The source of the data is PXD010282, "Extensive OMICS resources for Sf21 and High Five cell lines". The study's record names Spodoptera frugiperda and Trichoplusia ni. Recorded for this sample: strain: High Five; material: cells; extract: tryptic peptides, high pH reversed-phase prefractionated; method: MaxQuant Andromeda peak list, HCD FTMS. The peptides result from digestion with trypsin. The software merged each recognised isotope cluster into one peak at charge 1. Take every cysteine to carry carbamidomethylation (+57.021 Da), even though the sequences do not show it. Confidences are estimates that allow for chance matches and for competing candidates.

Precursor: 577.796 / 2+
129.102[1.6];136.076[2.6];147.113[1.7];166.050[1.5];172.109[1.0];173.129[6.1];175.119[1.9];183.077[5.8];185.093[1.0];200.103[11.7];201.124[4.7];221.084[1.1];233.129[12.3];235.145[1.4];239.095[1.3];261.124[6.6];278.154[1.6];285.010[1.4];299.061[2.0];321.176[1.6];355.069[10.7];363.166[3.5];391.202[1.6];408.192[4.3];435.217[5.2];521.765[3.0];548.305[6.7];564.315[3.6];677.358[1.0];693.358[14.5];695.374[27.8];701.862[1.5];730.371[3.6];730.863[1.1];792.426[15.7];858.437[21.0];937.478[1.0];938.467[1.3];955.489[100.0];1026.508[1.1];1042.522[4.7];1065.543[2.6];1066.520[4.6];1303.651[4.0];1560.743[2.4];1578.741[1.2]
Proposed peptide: AQYVEEFLR (confidence 0.99)
Elemental formula: C53H79N13O16
Calculated mass: 1153.5768 Da
Explained intensity: 54%
Bonds covered: 5 of 8
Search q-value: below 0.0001
Ions assigned: y7 955.489, y6 792.426, y5 693.358, b2 200.103, b2-NH3 183.077, y8-NH3 1066.520, y4 564.315, b3 363.166, y8-H2O 1065.543, immonium Y 136.076, y1 175.119, y7-NH3 938.467, a2 172.109, y7-H2O 937.478